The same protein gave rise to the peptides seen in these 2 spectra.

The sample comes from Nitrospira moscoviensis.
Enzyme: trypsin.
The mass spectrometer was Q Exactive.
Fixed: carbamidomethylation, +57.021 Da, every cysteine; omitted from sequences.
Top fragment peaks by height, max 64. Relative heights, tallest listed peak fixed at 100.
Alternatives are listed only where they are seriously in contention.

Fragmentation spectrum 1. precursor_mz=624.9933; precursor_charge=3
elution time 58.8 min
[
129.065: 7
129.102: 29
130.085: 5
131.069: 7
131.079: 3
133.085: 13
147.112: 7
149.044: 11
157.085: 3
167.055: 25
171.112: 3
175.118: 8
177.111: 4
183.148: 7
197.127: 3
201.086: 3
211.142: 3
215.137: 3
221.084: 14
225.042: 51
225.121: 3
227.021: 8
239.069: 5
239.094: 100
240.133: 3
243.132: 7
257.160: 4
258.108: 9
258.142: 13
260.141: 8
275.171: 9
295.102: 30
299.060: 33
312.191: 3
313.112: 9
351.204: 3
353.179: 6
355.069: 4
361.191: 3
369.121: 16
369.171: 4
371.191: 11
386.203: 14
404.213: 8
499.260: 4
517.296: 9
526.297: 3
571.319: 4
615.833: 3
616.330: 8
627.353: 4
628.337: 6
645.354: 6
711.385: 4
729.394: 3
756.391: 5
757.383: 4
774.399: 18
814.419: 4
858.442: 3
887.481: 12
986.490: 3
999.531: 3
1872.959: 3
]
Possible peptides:
#1 MKTPISAEQLEQIEQK - 99%
Peak labels: 129.102 y1-H2O; 774.399 y6; 386.203 y3-H2O; 258.142 y2-NH3; 887.481 y7; 371.191 int(EQL); 517.296 y4; 275.171 y2; 260.141 b2; 404.213 y3; 147.112 y1; 628.337 y5-NH3; 645.354 y5; 353.179 int(EQL-H2O); 130.085 y1-NH3; 756.391 y6-H2O; 627.353 y5-H2O; 499.260 y8-H2O++; 257.160 y2-H2O; 711.385 b7-H2O; 757.383 y6-NH3; 571.319 b5; 986.490 b9; 361.191 b3; 312.191 int(TPI); 729.394 b7; 858.442 b8; 1872.959 parent

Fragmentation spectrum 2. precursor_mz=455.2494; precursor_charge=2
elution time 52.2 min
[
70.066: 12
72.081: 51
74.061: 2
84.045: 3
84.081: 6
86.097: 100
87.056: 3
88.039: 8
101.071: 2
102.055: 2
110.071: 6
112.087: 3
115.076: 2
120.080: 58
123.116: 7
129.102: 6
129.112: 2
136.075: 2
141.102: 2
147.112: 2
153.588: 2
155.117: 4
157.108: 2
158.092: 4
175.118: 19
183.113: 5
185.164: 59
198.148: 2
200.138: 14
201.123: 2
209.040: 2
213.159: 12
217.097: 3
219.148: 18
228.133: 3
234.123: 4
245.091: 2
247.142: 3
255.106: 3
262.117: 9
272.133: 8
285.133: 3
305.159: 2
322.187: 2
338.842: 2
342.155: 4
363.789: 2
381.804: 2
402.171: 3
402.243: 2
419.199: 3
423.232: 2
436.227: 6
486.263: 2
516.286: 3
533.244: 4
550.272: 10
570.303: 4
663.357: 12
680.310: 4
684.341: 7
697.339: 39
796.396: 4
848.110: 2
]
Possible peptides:
#1 LVFNFNR - 99%
Peak labels: 86.097 Imm-L/I; 185.164 a2; 120.080 Imm-F; 72.081 Imm-V; 697.339 y5; 175.118 y1; 219.148 int(VF-CO); 213.159 b2; 550.272 y4; 262.117 int(FN); 272.133 y2-NH3; 436.227 y3; 158.092 y1-NH3; 680.310 y5-NH3; 533.244 y4-NH3; 234.123 int(FN-CO); 87.056 Imm-N; 419.199 y3-NH3; 112.087 Imm-R-NH3; 247.142 int(VF); 157.108 y1-H2O; 129.112 Imm-R

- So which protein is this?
  AMP nucleosidase (NITMOv2_4287, A0A0K2GIH1).

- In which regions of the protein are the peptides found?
  MKTPISAEQLEQIEQK (283-298), LVFNFNR (329-335).

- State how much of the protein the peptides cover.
  They cover 7% of the protein, 23 of its 351 residues.